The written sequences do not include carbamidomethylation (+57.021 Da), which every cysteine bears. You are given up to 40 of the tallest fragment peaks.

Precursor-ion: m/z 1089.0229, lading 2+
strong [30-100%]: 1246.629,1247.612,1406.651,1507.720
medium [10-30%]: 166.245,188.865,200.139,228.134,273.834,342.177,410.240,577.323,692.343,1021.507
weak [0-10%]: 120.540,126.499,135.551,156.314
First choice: GGINLNTTCPQSELDTETVK
Assignment confidence: very likely
Lower-ranked matches: none found
Modified residues: only the fixed ones
Elemental formula: C89H149N25O36S
Matched intensity: 66%
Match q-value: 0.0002
From protein: GTP-binding protein 128up (LOC113493048, A0A7E5VEE5)
Order not fixed by the main ion series: G1-I3, L5-T7, P10-Q11, S12-L14, T16-K20
Assignments: {"577.323": "y5", "692.343": "y6", "1021.507": "y9", "1246.629": "y11", "1406.651": "y12", "1507.720": "y13", "228.134": "b3", "342.177": "b4", "200.139": "a3"}

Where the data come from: Organisms in this study: Spodoptera frugiperda and Trichoplusia ni. The sample: strain: High Five; material: cells; extract: tryptic peptides, high pH reversed-phase prefractionated; method: MaxQuant Andromeda peak list, HCD FTMS. Protein digestion was performed with trypsin. The software merged each recognised isotope cluster into one peak at charge 1.